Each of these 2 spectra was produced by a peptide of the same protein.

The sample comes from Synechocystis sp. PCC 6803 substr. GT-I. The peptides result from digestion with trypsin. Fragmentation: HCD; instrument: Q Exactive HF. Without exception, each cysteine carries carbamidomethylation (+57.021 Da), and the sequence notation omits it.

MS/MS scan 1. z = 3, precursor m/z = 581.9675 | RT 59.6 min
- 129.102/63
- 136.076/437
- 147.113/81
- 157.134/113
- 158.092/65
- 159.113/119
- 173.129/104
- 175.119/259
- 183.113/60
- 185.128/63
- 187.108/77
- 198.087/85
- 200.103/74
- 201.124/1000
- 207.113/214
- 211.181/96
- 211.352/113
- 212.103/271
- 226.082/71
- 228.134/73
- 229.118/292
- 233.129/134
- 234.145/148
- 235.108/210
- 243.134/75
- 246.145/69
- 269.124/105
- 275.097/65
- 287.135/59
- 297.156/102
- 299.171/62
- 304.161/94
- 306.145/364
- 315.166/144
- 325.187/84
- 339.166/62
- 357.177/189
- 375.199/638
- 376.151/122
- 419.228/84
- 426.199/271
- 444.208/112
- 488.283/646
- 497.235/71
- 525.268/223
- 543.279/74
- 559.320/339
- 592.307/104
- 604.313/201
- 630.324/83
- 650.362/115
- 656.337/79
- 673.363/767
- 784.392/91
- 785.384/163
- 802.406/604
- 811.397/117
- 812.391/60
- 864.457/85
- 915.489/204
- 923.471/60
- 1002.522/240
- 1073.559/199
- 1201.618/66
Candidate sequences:
- DLQSVQASLENALAER, confident
Marked peaks:
157.134 internal AL-CO
158.092 y1-NH3
159.113 internal SV-CO
175.119 y1
185.128 internal AL
187.108 internal SV
200.103 internal QA
201.124 a2
228.134 internal VQ
229.118 b2
243.134 internal LE
287.135 y2-NH3
297.156 internal QSV-H2O
299.171 internal VQA
304.161 y2
315.166 internal QSV
339.166 b3-H2O
357.177 b3
375.199 y3
426.199 b4-H2O
444.208 b4
488.283 y4
525.268 b5-H2O
543.279 b5
559.320 y5
592.307 y11-H2O^2+
656.337 y6-NH3
673.363 y6
784.392 y7-H2O
785.384 y7-NH3
802.406 y7
811.397 b8-H2O
915.489 y8
1002.522 y9
1073.559 y10
1201.618 y11

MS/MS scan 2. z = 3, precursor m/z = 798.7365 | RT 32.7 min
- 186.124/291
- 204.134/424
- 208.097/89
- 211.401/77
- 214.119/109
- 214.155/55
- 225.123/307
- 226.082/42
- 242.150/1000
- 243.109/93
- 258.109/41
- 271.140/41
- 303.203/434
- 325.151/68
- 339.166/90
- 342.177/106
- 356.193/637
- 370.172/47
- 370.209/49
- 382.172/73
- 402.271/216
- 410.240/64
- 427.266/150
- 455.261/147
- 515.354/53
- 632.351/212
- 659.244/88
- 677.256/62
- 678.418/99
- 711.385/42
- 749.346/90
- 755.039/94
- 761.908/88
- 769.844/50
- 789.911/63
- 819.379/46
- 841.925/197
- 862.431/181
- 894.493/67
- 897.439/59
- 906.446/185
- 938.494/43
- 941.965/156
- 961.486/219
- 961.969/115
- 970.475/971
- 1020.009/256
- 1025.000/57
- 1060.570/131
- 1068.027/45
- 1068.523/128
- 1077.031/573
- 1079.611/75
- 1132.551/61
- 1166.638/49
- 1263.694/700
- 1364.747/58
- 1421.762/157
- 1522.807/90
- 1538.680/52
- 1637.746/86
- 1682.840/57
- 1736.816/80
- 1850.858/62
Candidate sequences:
- LQNVGAECTGTPSGKTDYIVVGK, confident
Marked peaks:
186.124 y2-H2O
204.134 y2
214.119 internal NV
214.155 a2
225.123 b2-NH3
242.150 b2
243.109 internal QN
258.109 internal GAE
271.140 internal NVG
303.203 y3
339.166 b3-NH3
342.177 internal QNV
356.193 b3
370.209 internal PSGK
402.271 y4
427.266 a4
455.261 b4
515.354 y5
632.351 y12^2+
678.418 y6
711.385 y14^2+
761.908 y15^2+
841.925 y16^2+
894.493 y8
897.439 y17-H2O^2+
906.446 y17^2+
941.965 y18^2+
961.969 y19-NH3^2+
970.475 y19^2+
1020.009 y20^2+
1068.027 y21-H2O^2+
1068.523 y21-NH3^2+
1077.031 y21^2+
1079.611 y10
1132.551 y22-NH3^2+
1166.638 y11
1263.694 y12
1364.747 y13
1421.762 y14
1522.807 y15
1682.840 y16

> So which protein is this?
DNA ligase (lig, P73196).

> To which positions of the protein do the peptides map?
DLQSVQASLENALAER (83-98), LQNVGAECTGTPSGKTDYIVVGK (512-534).

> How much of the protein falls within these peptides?
39 of its 562 residues (7%).